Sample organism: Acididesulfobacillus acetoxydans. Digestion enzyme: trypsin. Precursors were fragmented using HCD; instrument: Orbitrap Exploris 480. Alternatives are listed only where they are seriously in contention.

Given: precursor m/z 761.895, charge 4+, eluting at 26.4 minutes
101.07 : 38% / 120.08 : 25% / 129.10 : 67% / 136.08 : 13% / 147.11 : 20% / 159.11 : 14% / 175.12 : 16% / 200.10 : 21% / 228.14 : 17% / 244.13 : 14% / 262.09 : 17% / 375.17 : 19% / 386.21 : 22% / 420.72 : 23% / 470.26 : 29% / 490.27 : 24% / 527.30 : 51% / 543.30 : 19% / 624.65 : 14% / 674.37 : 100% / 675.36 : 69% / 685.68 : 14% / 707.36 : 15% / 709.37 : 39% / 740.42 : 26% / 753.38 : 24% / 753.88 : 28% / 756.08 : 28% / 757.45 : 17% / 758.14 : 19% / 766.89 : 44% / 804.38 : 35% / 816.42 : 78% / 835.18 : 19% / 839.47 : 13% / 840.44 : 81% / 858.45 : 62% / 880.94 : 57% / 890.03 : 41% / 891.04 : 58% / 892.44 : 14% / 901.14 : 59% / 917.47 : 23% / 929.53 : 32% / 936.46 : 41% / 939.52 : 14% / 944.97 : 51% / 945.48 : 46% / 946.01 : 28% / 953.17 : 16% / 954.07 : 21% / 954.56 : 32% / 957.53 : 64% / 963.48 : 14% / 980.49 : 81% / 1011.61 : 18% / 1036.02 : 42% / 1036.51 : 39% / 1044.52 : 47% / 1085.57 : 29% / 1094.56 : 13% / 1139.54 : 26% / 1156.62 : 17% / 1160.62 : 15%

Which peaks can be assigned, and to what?
147.11  y1 +K
490.27  y4 +SQQ
675.36  y6 +GQ
804.38  y7 +E
917.47  y8 +I
1160.62  y10 +DK
709.37  y13^2 +TGV
766.89  y14^2 +D
816.42  y15^2 +V
880.94  y16^2 +E
944.97  y17^2 +Q
980.49  y18^2 +A
1044.52  y19^2 +Q
527.30  b5
674.37  b6 +F
386.21  b7^2 +P
858.45  b8 +S
957.53  b9 +V
1085.57  b10 +Q
543.30  b10^2
1156.62  b11 +A
707.36  b13^2 +QE
129.10  y1-H2O
936.46  y17-NH3^2
1036.02  y19-NH3^2
840.44  b8-H2O
420.72  b8-H2O^2
939.52  b9-H2O
470.26  b9-H2O^2
929.53  a9
200.10  QA internal
228.14  VQ internal
244.13  DK internal
101.07  Imm-Q
120.08  Imm-F

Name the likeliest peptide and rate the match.
ARLADFPSVQAQEVDTGVDKIEGQSQQK 0.99

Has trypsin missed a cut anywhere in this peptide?
2 in total, after R2 and K20.

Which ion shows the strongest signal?
The signal at m/z 674.37 corresponds to b6, namely the first 6 residues (ARLADF), charge 1+.

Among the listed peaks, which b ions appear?
b5, b6, b7, b8, b9, b10, b11 and b13.

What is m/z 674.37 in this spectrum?
m/z 674.37 is labelled b6, which refers to the first 6 residues (ARLADF), charge 1+.